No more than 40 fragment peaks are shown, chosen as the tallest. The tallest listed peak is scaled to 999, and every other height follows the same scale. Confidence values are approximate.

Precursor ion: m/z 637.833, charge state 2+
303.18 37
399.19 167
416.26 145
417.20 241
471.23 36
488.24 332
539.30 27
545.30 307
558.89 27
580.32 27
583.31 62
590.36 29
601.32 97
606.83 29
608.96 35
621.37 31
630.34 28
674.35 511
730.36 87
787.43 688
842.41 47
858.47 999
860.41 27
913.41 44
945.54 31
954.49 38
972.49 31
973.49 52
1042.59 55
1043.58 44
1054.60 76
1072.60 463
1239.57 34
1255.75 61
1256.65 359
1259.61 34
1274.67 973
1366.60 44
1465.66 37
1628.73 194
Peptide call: DSK[hydroxyisobutyryl]ALEELQR - 90%
Molecular formula: C53H91N15O21; Theoretical neutral mass: 1273.6514 Da; Explained intensity: 80%; Backbone bonds with an ion: 8 of 9; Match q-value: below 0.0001; From protein: Cytoskeleton-associated protein 4 (Ckap4, Q8BMK4); Residues: 375-384; Residues whose order the peaks leave open: Q9-R10
Peak assignments: 303.18 is y2; 399.19 is b3-H2O; 416.26 is y3; 417.20 is b3; 488.24 is b4; 545.30 is y4; 580.32 is y9++; 583.31 is b5-H2O; 601.32 is b5; 674.35 is y5; 730.36 is b6; 787.43 is y6; 858.47 is y7; 954.49 is b8-H2O; 972.49 is b8; 1054.60 is y8-H2O; 1072.60 is y8; 1274.67 is precursor

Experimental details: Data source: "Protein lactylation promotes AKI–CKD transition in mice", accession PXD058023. Source species: Mus musculus. Enzyme: trypsin. Spectra from timsTOF Pro. Peaks come from MaxQuant's processed lists, in which most multiply charged fragments are given as 1+.